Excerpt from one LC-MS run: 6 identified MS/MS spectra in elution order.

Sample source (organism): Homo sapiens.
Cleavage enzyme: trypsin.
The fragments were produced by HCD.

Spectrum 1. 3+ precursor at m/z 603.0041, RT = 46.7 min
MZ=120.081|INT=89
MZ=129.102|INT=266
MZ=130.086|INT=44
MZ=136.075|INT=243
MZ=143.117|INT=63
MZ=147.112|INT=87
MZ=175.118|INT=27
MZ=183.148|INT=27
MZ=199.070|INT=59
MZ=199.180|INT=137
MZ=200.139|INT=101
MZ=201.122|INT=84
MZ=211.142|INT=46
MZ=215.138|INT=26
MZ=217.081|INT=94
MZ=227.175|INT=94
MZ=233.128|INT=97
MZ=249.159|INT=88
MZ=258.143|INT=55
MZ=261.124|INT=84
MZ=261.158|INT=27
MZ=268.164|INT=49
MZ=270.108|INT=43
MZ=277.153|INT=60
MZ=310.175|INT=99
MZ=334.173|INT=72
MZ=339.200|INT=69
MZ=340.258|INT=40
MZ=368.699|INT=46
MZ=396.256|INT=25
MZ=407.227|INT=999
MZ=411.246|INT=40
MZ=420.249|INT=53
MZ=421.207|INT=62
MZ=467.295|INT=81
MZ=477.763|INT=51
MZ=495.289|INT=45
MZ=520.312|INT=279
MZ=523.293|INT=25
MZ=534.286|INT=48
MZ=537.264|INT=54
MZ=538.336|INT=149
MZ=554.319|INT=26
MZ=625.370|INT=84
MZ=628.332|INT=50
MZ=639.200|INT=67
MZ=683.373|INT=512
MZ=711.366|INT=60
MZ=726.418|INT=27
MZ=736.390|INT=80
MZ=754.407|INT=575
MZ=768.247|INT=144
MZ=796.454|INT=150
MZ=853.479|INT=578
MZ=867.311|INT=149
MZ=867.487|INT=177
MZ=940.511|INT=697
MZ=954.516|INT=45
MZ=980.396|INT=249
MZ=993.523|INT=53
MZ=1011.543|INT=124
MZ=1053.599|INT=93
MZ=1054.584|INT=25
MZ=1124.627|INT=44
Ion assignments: 147.112 y1 | 310.175 y2 | 407.227 y3 | 520.312 y4 | 683.373 y5 | 796.454 y6 | 853.479 y7 | 940.511 y8 | 1053.599 y9 | 200.139 b2 | 467.295 b5 | 538.336 b6 | 625.370 b7 | 754.407 b8 | 867.487 b9 | 954.516 b10 | 477.763 b10++ | 1011.543 b11 | 1124.627 b12 | 129.102 y1-H2O | 130.086 y1-NH3 | 120.081 b3-H2O++ | 261.158 b6-NH3++ | 736.390 b8-H2O | 368.699 b8-H2O++ | 993.523 b11-H2O | 183.148 PL-CO internal | 199.070 SQ(deam)-H2O internal | 201.122 IS internal | 211.142 PL internal | 217.081 SQ(deam) internal | 233.128 PY-CO internal | 249.159 LY-CO internal | 258.143 ISG internal | 261.124 PY internal | 268.164 GPL internal | 277.153 LY internal | 334.173 GLY internal | 339.200 GPLA internal | 396.256 KGPL internal | 421.207 SGLY internal | 136.075 Imm-Y
Best candidate: AKGPLASQ(deam)ISGLYLPYK
Probability correct: 0.99
Mods: deamidation on Q8
Explained intensity: 82%

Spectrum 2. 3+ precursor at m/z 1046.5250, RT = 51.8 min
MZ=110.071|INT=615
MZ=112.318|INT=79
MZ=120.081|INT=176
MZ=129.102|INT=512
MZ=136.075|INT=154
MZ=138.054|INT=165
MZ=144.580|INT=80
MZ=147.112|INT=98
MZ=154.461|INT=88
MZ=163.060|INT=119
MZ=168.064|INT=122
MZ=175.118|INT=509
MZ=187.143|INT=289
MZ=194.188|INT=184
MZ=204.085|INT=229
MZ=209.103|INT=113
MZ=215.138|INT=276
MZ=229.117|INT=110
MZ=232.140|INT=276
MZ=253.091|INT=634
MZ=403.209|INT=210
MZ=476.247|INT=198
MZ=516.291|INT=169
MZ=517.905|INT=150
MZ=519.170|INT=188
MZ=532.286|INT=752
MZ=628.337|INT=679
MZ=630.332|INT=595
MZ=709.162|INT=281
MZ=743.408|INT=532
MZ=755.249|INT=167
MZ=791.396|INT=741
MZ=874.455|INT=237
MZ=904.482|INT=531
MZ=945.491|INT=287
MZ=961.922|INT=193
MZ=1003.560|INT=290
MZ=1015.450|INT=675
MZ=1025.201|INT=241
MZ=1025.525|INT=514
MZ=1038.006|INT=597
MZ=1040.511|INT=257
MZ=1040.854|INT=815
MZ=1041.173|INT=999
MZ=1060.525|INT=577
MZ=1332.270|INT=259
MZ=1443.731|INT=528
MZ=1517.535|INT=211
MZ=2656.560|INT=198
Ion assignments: 175.118 y1 | 232.140 y2 | 628.337 y6 | 791.396 y7 | 904.482 y8 | 1003.560 y9 | 253.091 b2 | 755.249 b7 | 1040.511 precursor-H2O+++ | 1040.854 precursor-NH3+++ | 476.247 ISKM(ox) internal | 110.071 Imm-H | 136.075 Imm-Y
Best candidate: HDSGDQDINVVSTYISKM(ox)KVIYPAVEGR
Probability correct: 0.90
Mods: oxidation on M18
Explained intensity: 35%

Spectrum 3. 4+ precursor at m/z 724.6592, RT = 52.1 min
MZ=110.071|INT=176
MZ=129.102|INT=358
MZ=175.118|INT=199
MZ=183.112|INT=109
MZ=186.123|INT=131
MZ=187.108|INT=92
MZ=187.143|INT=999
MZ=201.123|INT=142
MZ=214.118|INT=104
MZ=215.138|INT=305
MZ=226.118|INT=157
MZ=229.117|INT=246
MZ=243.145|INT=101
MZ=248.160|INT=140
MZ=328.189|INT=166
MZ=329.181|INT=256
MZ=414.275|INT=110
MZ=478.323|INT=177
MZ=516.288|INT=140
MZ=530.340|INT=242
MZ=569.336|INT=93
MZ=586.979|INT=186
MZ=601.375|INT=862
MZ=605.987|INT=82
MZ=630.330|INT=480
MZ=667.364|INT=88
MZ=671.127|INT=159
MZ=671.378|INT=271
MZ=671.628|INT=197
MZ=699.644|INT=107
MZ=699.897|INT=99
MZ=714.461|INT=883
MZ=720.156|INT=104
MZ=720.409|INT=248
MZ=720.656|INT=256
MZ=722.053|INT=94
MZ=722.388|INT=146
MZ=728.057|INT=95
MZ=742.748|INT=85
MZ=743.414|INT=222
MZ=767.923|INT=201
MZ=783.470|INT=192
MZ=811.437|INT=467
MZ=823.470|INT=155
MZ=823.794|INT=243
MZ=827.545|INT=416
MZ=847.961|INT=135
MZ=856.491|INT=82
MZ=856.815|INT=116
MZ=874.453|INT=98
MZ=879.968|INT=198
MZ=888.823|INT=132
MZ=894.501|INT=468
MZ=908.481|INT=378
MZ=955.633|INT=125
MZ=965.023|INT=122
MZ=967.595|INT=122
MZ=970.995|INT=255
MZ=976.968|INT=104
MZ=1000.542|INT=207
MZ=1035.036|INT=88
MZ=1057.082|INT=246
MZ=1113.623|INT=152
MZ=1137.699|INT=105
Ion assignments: 175.118 y1 | 530.340 y4 | 601.375 y5 | 714.461 y6 | 827.545 y7 | 414.275 y7++ | 955.633 y8 | 478.323 y8++ | 767.923 y13++ | 811.437 y14++ | 879.968 y15++ | 586.979 y15+++ | 908.481 y16++ | 605.987 y16+++ | 965.023 y17++ | 1000.542 y18++ | 667.364 y18+++ | 1057.082 y19++ | 1113.623 y20++ | 742.748 y20+++ | 823.470 y22+++ | 856.491 y23+++ | 894.501 y24+++ | 671.127 y24++++ | 215.138 b2 | 329.181 b3 | 783.470 b7 | 967.595 b9 | 1137.699 b11 | 847.961 b16++ | 970.995 b18++ | 1035.036 b19++ | 728.057 b20+++ | 187.143 a2 | 720.156 precursor-H2O++++ | 720.409 precursor-NH3++++ | 186.123 NV-CO internal | 214.118 NV internal | 243.145 NK internal | 110.071 Imm-H | 671.378 y24++++ M+1 | 671.628 y24++++ M+2 | 720.656 precursor-NH3++++ M+1
Best candidate: TLNVNKIIALGHSGFEMDKLIAQKVR
Probability correct: 0.99
Mods: none
Explained intensity: 75%

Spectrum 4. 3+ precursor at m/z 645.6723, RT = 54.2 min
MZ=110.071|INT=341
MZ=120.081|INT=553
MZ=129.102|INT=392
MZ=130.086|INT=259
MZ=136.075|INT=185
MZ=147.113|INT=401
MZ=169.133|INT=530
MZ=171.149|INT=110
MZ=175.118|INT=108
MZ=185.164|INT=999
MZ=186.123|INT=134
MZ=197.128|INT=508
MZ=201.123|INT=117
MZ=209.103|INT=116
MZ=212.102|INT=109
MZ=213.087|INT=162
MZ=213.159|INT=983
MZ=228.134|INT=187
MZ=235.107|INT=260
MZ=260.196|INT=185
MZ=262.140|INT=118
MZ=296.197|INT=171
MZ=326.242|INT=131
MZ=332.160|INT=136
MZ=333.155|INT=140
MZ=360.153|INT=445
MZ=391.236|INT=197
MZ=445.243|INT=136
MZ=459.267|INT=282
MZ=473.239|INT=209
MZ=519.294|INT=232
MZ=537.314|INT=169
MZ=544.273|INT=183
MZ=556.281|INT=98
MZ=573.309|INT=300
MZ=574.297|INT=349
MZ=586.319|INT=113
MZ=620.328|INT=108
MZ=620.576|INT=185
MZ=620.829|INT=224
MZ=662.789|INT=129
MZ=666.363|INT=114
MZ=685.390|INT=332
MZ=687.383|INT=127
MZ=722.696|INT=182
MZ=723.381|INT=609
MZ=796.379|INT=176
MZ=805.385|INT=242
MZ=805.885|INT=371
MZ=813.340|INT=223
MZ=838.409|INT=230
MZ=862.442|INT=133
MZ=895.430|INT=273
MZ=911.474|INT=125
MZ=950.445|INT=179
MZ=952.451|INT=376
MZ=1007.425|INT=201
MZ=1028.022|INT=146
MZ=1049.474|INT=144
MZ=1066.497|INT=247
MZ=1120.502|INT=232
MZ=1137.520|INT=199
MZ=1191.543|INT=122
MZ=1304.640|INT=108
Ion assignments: 147.113 y1 | 260.196 y2 | 391.236 y3 | 519.294 y4 | 666.363 y5 | 723.381 y6 | 838.409 y7 | 895.430 y8 | 952.451 y9 | 1066.497 y10 | 1137.520 y11 | 805.385 y15++ | 213.159 b2 | 326.242 b3 | 685.390 b6 | 129.102 y1-H2O | 130.086 y1-NH3 | 1049.474 y10-NH3 | 1120.502 y11-NH3 | 796.379 y15-H2O++ | 185.164 a2 | 213.087 PN(deam) internal | 333.155 GFQ internal | 360.153 PN(deam)F internal | 473.239 LPN(deam)F internal | 544.273 PN(deam)FLA internal | 120.081 Imm-F | 805.885 y15++ M+1
Best candidate: VILPN(deam)FLANGGDGFQMIK
Probability correct: 0.99
Mods: deamidation on N5
Explained intensity: 57%

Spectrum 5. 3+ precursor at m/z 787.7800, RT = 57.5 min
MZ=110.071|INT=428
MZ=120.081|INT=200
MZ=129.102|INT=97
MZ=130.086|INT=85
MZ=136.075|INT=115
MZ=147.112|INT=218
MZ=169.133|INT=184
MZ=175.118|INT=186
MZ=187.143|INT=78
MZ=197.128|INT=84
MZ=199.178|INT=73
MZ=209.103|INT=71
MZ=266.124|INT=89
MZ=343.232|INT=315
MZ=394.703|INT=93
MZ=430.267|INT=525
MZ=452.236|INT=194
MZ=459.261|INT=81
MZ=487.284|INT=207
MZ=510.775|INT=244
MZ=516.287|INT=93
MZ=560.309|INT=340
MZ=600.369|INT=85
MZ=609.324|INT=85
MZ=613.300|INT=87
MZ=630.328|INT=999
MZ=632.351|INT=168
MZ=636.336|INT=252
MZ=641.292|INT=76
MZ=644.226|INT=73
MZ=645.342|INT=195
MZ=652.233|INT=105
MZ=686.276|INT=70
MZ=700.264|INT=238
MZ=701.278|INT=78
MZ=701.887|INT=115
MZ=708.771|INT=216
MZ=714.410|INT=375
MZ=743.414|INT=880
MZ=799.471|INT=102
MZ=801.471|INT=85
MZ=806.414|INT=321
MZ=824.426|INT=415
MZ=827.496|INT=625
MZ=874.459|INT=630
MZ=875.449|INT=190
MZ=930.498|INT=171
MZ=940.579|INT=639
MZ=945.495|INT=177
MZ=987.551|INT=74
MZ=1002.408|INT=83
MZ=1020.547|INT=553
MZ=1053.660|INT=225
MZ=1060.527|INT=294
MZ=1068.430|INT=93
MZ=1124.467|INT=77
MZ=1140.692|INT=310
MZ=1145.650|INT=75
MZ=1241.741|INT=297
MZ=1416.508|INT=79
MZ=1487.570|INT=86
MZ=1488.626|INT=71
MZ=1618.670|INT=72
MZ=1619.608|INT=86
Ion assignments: 147.112 y1 | 343.232 y3 | 430.267 y4 | 487.284 y5 | 600.369 y6 | 714.410 y7 | 827.496 y8 | 940.579 y9 | 1053.660 y10 | 1140.692 y11 | 1241.741 y12 | 266.124 b2 | 824.426 b8 | 1020.547 b10 | 510.775 b10++ | 560.309 b11++ | 129.102 y1-H2O | 130.086 y1-NH3 | 632.351 b6-H2O | 806.414 b8-H2O | 452.236 b9-H2O++ | 645.342 b13-H2O++ | 701.887 b14-H2O++ | 169.133 PV-CO internal | 197.128 PV internal | 110.071 Imm-H
Best candidate: HQLASISSPVVTSLLINLGSPVK at M+1
Probability correct: 0.90
Mods: none
Explained intensity: 53%

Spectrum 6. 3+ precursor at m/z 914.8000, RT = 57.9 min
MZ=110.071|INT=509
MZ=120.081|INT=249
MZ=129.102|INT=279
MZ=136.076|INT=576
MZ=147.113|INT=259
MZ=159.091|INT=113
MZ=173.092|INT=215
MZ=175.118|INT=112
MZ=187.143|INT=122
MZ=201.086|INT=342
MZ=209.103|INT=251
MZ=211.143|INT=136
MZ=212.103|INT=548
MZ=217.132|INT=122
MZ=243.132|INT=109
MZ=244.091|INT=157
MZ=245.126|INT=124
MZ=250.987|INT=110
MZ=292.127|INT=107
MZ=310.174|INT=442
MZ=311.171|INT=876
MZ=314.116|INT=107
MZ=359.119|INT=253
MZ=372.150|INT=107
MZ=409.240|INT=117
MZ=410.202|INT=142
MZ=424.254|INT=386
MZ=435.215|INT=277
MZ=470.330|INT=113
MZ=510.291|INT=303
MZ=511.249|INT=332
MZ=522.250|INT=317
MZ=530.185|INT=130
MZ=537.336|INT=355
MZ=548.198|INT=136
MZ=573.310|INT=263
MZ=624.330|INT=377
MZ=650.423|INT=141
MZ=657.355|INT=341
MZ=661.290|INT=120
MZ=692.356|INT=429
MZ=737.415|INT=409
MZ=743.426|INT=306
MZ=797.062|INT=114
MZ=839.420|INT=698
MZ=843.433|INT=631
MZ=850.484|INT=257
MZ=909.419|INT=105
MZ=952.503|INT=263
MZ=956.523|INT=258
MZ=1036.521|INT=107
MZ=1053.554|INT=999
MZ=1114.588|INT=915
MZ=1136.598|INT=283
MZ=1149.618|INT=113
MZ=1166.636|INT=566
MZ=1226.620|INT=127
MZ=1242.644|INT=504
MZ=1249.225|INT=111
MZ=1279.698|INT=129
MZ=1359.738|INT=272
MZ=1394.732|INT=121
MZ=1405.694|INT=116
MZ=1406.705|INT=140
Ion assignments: 147.113 y1 | 310.174 y2 | 409.240 y3 | 510.291 y4 | 657.355 y5 | 843.433 y6 | 956.523 y7 | 1114.588 y9 | 1242.644 y10 | 1405.694 y11 | 201.086 b2 | 511.249 b5 | 624.330 b6 | 737.415 b7 | 129.102 y1-H2O | 173.092 a2 | 244.091 DAG internal | 311.171 PNV internal | 359.119 DAGD internal | 372.150 AGDQ internal | 424.254 PNVL internal | 537.336 PNVLL internal | 650.423 PNVLLL internal | 120.081 Imm-F | 136.076 Imm-Y | 159.091 Imm-W | 1406.705 y11 M+1
Best candidate: AEPNVLLLDAGDQYQGTIWFTVYK at M+1
Probability correct: 0.90
Mods: none
Explained intensity: 51%